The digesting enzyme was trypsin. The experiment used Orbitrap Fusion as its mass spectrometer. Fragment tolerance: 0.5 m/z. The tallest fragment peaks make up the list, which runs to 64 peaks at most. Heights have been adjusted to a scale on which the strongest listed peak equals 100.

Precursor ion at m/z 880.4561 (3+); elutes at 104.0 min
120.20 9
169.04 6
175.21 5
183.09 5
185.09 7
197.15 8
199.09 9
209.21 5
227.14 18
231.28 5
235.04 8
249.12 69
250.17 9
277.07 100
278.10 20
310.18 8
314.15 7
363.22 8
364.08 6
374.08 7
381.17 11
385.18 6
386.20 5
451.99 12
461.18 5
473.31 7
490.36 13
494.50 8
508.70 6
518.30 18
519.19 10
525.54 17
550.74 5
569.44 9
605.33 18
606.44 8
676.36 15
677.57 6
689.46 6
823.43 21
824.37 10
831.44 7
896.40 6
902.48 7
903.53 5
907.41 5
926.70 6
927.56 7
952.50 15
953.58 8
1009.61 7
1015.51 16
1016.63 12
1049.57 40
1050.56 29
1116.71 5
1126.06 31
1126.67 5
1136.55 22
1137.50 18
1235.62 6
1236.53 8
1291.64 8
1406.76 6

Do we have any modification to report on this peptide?
None to report.

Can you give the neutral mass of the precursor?
With 1.00728 as the proton mass, (m/z − 1.00728) × 3 = 2638.346 Da.

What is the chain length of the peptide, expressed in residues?
A total of 24 residues.

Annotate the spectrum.
175.21 y1, 363.22 y3, 605.33 y5, 676.36 y6, 823.43 y7, 952.50 y8, 1049.57 y9, 525.54 y9²⁺, 1136.55 y10, 1235.62 y11, 1126.06 y21²⁺, 277.07 b2, 907.41 b8, 1291.64 b12, 1116.71 y21-H2O²⁺, 249.12 a2, 606.44 y5 M+1, 824.37 y7 M+1, 953.58 y8 M+1, 1050.56 y9 M+1, 1137.50 y10 M+1

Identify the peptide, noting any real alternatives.
- FEIPVIAHPTDALVSPEFAIEMGR: 0.99